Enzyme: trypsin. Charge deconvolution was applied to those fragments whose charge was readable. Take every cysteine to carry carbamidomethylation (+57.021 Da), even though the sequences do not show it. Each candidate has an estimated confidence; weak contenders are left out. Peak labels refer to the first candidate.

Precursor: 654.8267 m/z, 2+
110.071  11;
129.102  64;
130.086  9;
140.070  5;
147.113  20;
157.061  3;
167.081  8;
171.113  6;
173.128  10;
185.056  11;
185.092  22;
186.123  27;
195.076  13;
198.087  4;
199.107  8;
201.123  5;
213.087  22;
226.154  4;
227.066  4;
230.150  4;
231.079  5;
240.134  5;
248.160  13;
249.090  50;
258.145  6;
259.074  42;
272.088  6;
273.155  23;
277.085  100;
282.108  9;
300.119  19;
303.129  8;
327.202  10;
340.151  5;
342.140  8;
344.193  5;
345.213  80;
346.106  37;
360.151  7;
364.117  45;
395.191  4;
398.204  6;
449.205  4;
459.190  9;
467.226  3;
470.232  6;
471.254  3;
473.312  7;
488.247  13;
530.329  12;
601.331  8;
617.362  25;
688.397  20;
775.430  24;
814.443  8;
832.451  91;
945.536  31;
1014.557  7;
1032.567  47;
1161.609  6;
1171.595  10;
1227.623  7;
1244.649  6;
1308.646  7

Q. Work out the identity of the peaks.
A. 277.085 (b2) | 832.451 (y9) | 345.213 (y3) | 129.102 (y1-H2O) | 249.090 (a2) | 1032.567 (y11) | 364.117 (b3) | 259.074 (b2-H2O) | 346.106 (b3-H2O) | 945.536 (y10) | 186.123 (int(GK)) | 617.362 (y6) | 775.430 (y8) | 273.155 (int(SGK)) | 213.087 (b2-CH4SO) | 147.113 (y1) | 688.397 (y7) | 300.119 (b3-CH4SO) | 248.160 (y2) | 530.329 (y5) | 327.202 (y3-H2O) | 173.128 (int(SL-CO)) | 459.190 (b4-H2O) | 130.086 (y1-NH3) | 303.129 (int(GSAS)) | 814.443 (y9-H2O) | 199.107 (int(PT)) | 1014.557 (y11-H2O) | 1308.646 (precursor) | 473.312 (y4) | 1161.609 (y12) | 258.145 (int(SLG)) | 171.113 (int(LG)) | 240.134 (int(SLG-H2O)) | 344.193 (int(ASGK)) | 201.123 (int(SL)) | 230.150 (y2-H2O) | 226.154 (int(KP))

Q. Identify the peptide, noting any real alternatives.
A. M[Oxidation]ESLGSASGKPTK
Conf.: secure, 99%

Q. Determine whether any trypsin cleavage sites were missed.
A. None were missed.